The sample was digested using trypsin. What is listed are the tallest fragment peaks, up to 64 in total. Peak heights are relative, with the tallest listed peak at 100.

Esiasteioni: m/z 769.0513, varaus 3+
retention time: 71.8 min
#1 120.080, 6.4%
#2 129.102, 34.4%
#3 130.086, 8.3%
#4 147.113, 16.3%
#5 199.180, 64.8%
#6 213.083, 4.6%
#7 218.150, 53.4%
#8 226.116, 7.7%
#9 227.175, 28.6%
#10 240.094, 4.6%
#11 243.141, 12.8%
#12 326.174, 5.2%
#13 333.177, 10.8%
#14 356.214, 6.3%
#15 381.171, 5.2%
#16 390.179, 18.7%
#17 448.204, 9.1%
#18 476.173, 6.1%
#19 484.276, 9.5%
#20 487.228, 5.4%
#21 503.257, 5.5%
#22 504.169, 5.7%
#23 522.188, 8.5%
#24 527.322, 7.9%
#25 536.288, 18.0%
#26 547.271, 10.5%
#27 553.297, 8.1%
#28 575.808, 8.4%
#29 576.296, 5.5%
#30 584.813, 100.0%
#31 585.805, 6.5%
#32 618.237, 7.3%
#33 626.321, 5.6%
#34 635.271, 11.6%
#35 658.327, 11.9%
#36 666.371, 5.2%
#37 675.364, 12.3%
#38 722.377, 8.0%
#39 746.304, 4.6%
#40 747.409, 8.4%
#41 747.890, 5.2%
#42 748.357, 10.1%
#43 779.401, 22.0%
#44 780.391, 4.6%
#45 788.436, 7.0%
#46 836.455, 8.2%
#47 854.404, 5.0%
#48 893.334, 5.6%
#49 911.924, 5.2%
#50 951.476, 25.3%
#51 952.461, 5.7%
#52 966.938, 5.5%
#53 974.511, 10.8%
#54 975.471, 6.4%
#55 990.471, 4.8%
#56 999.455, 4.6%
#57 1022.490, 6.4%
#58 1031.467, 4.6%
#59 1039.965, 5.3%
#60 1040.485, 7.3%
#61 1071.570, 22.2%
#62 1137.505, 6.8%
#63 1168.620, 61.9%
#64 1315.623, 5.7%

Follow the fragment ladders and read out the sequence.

The neutral mass is 2304.132 Da for the 3+ precursor at m/z 769.0513.

Series: y; read from: C-terminus; start: water plus a proton (19.018):
y1 147.113: +128.095 = K
y2 218.150: +71.037 = A
y3 333.177: +115.027 = D
y4 448.204: +115.027 = D
y5 547.271: +99.067 = V
y6 675.364: +128.093 = K
y ion 974.511: +299.147 = possibly L/I + W
y ion 1071.570: +97.059 = P
y ion 1168.620: +97.050 = P
Difference between MH+ and the last y ion: 1136.52 = an unresolved gap

b ladder, read from the N-terminal end, beginning with a proton (1.007):
b2 227.175: +226.168 = perhaps L/I + L/I
b3 356.214: +129.039 = E
b4 484.276: +128.062 = Q
b5 635.271: +150.995 = C(+47.98)
b6 748.357: +113.086 = L/I

Joining the ladders at b 748.357 and y 1168.620: 389.17 = an unresolved gap

Reading, N- to C-terminus: [gap 226.168]EQC(+47.98)L[gap 389.17]PP[gap 299.147]KVDDAK (unresolved stretches are given as masses). L is written for L/I.

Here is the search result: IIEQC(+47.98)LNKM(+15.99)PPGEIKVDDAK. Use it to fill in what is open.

II weighs 226.168, for the gap of 226.168.
NKM(+15.99) weighs 389.173, for the gap of 389.17.
GEI weighs 299.148, for the gap of 299.147.
Calculated mass 2304.134 Da; observed 2304.132 Da.

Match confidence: probable, 90%
Peak labels: 129.102 is y1-18 | 130.086 is y1-17 | 147.113 is y1 | 199.180 is a2 | 218.150 is y2 | 227.175 is b2 | 333.177 is y3 | 356.214 is b3 | 390.179 is int(NKM(+15.99)) | 448.204 is y4 | 484.276 is b4 | 487.228 is b8-17^2 | 522.188 is int(IEQC(+47.98)) | 536.288 is y10^2 | 547.271 is y5 | 575.808 is y11-18^2 | 576.296 is y11-17^2 | 584.813 is y11^2 | 618.237 is b5-17 | 635.271 is b5 | 658.327 is y12^2 | 675.364 is y6 | 722.377 is y13^2 | 748.357 is b6 | 779.401 is y14^2 | 974.511 is y9 | 975.471 is y17^2 | 1031.467 is y18-17^2 | 1071.570 is y10 | 1168.620 is y11